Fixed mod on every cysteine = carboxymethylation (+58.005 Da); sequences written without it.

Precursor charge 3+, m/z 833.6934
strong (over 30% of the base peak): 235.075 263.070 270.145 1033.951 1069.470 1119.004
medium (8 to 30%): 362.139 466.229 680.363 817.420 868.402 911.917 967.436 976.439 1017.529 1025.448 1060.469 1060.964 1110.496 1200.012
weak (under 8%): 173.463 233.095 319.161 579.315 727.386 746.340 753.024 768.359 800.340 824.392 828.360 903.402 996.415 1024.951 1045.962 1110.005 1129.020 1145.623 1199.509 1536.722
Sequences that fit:
1. TCVADESAENCDKSIHTLFGDK: weak
2. TCVADESAENCDKSLHTLFGDK: weak
Fragment annotation under the best match: 235.075 (a2) | 263.070 (b2) | 319.161 (y3) | 362.139 (b3) | 466.229 (y4) | 579.315 (y5) | 680.363 (y6) | 746.340 (y20^3+) | 768.359 (y13^2+) | 817.420 (y7) | 868.402 (y15^2+) | 903.402 (y16-17^2+) | 911.917 (y16^2+) | 967.436 (y17-18^2+) | 976.439 (y17^2+) | 1017.529 (y9) | 1024.951 (y18-18^2+) | 1025.448 (y18-17^2+) | 1033.951 (y18^2+) | 1060.469 (y19-18^2+) | 1060.964 (y19-17^2+) | 1069.470 (y19^2+) | 1110.005 (y20-18^2+) | 1110.496 (y20-17^2+) | 1119.004 (y20^2+) | 1145.623 (y10) | 1199.509 (y21^2+) | 1200.012 (y21^2+ 13C)

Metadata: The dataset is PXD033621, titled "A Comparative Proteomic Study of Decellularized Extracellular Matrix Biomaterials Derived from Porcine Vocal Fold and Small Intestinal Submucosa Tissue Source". Species sampled: Sus scrofa. Sample conditions: material: vocal fold; treatment: native (not decellularized). The digesting enzyme was trypsin. Run on Orbitrap Fusion.